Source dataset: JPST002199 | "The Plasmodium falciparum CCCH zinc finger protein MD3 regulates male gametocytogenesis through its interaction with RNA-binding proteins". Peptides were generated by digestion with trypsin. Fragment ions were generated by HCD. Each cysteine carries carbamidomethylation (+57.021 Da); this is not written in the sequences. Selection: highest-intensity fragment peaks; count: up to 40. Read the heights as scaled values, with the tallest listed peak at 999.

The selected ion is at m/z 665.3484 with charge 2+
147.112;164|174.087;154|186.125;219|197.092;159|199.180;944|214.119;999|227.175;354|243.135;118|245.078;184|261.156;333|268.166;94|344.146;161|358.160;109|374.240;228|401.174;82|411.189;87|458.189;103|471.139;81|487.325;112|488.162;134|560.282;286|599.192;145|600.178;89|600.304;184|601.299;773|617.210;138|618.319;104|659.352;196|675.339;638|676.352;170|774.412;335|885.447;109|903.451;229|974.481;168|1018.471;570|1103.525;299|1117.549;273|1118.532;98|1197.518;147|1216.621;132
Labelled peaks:
  147.112 y1 +K
  261.156 y2 +N
  374.240 y3 +I
  487.325 y4 +I
  974.481 y8
  1103.525 y9 +E
  1216.621 y10 +L
  227.175 b2 +IL
  199.180 a2
  358.160 int LED
  488.162 int EDEN
Peptide candidates:
- ILEDENEIINK 0.99
Mods: none
Molecular formula: C57H96N14O22
Error: -0.1 ppm
Precursor neutral mass: 1328.682 Da
Residues the ladder does not order: D4-E7